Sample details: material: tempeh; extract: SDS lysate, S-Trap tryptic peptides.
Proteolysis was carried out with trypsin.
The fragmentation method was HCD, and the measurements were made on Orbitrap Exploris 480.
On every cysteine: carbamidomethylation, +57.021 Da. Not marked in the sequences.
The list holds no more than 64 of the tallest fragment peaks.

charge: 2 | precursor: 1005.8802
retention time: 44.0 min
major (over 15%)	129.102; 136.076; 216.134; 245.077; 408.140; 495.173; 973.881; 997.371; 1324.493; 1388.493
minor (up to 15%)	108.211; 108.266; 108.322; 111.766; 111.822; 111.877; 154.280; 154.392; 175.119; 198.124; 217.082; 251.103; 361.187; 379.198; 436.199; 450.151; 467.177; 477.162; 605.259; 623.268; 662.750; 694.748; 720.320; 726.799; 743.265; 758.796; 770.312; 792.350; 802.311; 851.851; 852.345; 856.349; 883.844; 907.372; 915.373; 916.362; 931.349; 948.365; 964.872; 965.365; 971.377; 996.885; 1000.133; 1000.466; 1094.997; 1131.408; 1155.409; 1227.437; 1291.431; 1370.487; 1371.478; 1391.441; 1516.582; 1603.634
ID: DEYSKPCCDLCM[+15.9949]CTR
Est. probability: 99%
Mods: oxidation on M12
Elemental formula: C77H123N23O30S5
Monoisotopic mass: 2009.7410 Da
Precursor mass error: +2.4 ppm
Intensity explained: 81%
Cleavages seen: 12 of 14
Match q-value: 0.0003
Peptide ends: one end was not made by the enzyme
Stretches of unproven order: C11-M12, C13-T14
Fragment matches: imm(Y) (136.076), y1 (175.119), int. SK-H2O (198.124), int. SK (216.134), a2 (217.082), b2 (245.077), int. YS (251.103), int. YSK-H2O (361.187), int. YSK (379.198), b3 (408.140), y3 (436.199), a4 (467.177), b4-H2O (477.162), b4 (495.173), b5-H2O (605.259), b5 (623.268), y10-CH4SO++ (662.750), y10++ (694.748), b6 (720.320), y11-CH4SO++ (726.799), y5 (743.265), y11++ (758.796), y12-CH4SO++ (770.312), y6-CH4SO (792.350), y12++ (802.311), y13-CH4SO++ (851.851), y13-CH4SO++ isotope (852.345), y6 (856.349), y13++ (883.844), y7-CH4SO (907.372), y14-CH4SO++ (916.362), y14++ (948.365), y7 (971.377), p-CH4SO++ (973.881), p-NH3++ (997.371), y8 (1131.408), b9 (1155.409), y9-CH4SO (1227.437), y9 (1291.431), y10-CH4SO (1324.493), y10-H2O (1370.487), y10 (1388.493), y11 (1516.582)